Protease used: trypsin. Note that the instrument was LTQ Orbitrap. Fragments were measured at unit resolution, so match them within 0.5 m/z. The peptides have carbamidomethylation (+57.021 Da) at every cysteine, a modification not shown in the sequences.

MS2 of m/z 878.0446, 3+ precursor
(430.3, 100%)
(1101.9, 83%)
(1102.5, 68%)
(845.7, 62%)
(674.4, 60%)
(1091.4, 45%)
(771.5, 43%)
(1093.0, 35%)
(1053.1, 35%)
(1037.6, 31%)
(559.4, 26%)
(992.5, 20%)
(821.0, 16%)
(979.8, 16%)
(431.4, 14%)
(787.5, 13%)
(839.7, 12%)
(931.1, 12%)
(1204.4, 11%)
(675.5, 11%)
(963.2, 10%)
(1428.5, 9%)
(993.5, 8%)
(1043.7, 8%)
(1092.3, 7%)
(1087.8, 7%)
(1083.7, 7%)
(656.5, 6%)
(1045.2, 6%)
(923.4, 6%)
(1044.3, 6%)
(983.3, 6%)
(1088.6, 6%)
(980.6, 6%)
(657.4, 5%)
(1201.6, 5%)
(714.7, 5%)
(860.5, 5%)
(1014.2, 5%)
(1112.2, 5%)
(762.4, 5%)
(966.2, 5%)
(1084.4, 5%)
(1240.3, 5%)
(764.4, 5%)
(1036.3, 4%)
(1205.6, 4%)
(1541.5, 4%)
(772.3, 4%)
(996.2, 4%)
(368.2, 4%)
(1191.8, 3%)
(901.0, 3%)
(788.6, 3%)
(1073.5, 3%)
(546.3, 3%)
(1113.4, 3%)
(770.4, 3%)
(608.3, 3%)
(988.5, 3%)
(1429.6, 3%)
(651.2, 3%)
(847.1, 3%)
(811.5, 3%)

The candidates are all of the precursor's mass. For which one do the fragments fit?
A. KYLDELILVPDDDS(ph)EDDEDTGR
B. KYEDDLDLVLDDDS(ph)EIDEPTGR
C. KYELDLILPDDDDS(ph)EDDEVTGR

KYEDDLDLVLDDDS(ph)EIDEPTGR, candidate B. Matched b and y ions per candidate: 5 for A, 21 for B and 5 for C.

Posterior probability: 99%
Matched peaks:
430.3  y4
431.4  y4 M+1
546.3  b9^2
559.4  y5
608.3  y11-H3PO4^2
651.2  b5
674.4  y6
675.5  y6 M+1
762.4  y13-H2O^2
764.4  b6
770.4  y7-NH3
771.5  y13^2
787.5  y7
788.6  y7 M+1
821.0  y14^2
845.7  p-H3PO4^3
923.4  b15^2
931.1  b16-H3PO4^2
979.8  b16^2
988.5  b17-H3PO4^2
992.5  b8
993.5  b8 M+1
1037.6  b17^2
1053.1  b18-H3PO4^2
1073.5  b9-H2O
1091.4  b9
1092.3  b9 M+1
1093.0  b18-H2O^2
1101.9  b18^2 or b19-H3PO4^2
1428.5  y12
1429.6  y12 M+1
1541.5  y13